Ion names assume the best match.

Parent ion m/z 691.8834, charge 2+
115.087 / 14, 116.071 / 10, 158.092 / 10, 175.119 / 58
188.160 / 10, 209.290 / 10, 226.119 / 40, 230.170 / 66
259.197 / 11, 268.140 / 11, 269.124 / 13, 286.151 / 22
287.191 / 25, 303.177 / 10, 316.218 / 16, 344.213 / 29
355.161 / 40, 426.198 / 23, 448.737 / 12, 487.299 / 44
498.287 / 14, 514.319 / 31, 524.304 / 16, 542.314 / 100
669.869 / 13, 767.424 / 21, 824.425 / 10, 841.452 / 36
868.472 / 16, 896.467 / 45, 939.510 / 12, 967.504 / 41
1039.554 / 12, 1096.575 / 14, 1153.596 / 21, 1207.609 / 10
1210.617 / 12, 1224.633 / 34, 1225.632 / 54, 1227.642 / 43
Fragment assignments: 175.119 y1; 303.177 y2; 487.299 y4; 841.452 y7; 1039.554 y9; 1096.575 y10; 287.191 b1; 344.213 b2; 542.314 b4; 767.424 b6; 896.467 b7; 967.504 b8; 158.092 y1-NH3; 286.151 y2-NH3; 824.425 y7-NH3; 524.304 b4-H2O; 259.197 a1; 316.218 a2; 514.319 a4; 868.472 a7; 939.510 a8; 226.119 int PQ; 355.161 int PQE; 426.198 int PQEA; 230.170 cleaved tag
Proposed peptides:
1. [+229.1629]-GGPTPQEAIQR: 99%
Molecular formula: C56[13C]4H100N17[15N]O19 | Backbone bonds with an ion: 8 of 10 | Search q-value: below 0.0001 | Protein match: Charged multivesicular body protein 4b (CHMP4B, Q9H444) | Protein positions: 18-28 | Order not fixed by the main ion series: P3-T4, P5-Q6

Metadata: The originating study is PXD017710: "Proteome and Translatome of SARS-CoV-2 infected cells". The sample originates from Homo sapiens. Enzyme: trypsin. Instrument: Q Exactive HF; fragmentation: HCD.